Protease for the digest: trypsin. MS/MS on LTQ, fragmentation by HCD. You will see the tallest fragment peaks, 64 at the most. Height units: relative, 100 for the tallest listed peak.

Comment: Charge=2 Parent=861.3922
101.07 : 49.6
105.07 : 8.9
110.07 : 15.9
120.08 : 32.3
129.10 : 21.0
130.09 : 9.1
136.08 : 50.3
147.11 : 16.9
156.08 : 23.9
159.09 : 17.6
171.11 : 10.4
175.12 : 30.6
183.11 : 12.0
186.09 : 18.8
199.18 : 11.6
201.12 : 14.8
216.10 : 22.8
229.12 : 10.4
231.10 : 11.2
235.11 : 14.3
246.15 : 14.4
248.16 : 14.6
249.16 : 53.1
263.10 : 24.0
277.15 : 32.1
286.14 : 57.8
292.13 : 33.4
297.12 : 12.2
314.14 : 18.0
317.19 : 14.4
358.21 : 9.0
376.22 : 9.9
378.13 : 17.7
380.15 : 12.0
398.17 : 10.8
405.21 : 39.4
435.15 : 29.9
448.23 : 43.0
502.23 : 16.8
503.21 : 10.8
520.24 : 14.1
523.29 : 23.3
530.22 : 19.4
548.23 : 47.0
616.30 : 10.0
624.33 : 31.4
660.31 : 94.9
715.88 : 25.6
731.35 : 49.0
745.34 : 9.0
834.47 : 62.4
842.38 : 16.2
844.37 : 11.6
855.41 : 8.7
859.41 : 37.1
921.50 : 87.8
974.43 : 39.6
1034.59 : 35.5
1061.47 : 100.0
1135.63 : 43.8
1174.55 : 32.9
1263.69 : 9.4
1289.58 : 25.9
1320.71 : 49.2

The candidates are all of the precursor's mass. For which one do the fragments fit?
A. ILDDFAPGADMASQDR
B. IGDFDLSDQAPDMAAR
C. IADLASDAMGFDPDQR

IGDFDLSDQAPDMAAR, choice B.

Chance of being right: 0.99
What each peak is: 1061.47 is y10 | 660.31 is y6 | 286.14 is b3 | 101.07 is imm. Q | 731.35 is y7 | 548.23 is b5 | 448.23 is y4 | 974.43 is y9 | 859.41 is y8 | 1174.55 is y11 | 120.08 is imm. F | 175.12 is y1 | 435.15 is int. GDFD | 1289.58 is y12 | 530.22 is b5-H2O | 378.13 is int. DFD | 842.38 is y8-NH3 | 317.19 is y3 | 246.15 is y2 | 520.24 is a5 | 171.11 is b2